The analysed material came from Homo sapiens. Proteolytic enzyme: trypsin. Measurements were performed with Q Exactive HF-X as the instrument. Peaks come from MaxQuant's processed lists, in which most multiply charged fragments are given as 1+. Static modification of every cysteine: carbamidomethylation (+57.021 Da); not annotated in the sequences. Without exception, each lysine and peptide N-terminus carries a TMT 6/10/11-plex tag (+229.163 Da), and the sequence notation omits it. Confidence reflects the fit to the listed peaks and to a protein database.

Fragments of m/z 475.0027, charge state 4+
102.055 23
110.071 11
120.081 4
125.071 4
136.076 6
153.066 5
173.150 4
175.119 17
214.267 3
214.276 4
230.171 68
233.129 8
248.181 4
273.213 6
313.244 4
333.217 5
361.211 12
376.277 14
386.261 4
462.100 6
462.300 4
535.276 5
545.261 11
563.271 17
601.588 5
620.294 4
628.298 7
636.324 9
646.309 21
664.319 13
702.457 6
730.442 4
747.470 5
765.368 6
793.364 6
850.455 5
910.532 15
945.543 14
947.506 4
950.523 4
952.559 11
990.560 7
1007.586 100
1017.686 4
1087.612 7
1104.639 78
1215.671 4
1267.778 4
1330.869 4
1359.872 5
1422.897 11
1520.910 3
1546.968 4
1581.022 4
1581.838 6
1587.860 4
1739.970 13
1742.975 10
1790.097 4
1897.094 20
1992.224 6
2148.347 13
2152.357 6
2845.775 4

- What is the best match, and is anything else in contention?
  1. MDSTEPPYSQKR (confident, 99%)

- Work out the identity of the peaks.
  175.12 -> y1; 747.47 -> y4; 910.53 -> y5; 1007.59 -> y6; 1104.64 -> y7; 361.21 -> b1; 563.27 -> b3; 664.32 -> b4; 793.36 -> b5; 730.44 -> y4-NH3; 990.56 -> y6-NH3; 1087.61 -> y7-NH3; 1215.67 -> y8-H2O; 545.26 -> b3-H2O; 646.31 -> b4-H2O; 333.22 -> a1; 535.28 -> a3; 636.32 -> a4; 765.37 -> a5; 102.06 -> imm. E; 136.08 -> imm. Y; 230.17 -> intact tag

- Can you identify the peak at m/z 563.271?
  At m/z 563.271 the ion is b3, which denotes the first 3 residues (MDS), charge 1+.